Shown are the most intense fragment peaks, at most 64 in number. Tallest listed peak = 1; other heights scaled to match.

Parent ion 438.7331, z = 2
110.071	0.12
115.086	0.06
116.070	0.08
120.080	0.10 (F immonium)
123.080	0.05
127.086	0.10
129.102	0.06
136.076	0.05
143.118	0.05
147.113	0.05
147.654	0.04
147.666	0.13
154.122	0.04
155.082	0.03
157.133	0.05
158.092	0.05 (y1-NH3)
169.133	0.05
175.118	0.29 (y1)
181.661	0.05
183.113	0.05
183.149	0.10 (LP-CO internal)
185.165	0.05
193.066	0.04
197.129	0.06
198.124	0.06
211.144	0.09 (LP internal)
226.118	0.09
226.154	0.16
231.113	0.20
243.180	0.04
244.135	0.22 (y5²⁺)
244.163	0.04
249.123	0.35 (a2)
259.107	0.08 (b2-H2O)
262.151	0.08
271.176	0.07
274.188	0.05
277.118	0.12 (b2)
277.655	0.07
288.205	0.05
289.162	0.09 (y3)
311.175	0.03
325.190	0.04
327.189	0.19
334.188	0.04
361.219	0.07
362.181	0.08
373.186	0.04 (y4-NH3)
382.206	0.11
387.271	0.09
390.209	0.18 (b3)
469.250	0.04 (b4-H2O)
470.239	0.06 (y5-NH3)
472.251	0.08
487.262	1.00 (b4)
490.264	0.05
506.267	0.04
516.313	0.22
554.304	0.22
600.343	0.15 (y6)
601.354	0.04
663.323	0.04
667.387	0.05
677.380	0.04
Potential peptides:
1. EFLPTGGR [0.99]
Modified residues: none | Formula: C39H61N11O12 | Calculated mass: 875.4501 Da | Precursor mass error: +1.7 ppm | Explained intensity: 45% | Backbone bonds with an ion: 5 of 7 | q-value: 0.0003

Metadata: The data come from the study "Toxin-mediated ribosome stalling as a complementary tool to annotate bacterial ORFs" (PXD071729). This one is from Mycobacterium tuberculosis H37Rv. The digesting enzyme was trypsin. For these measurements the instrument was Orbitrap Eclipse.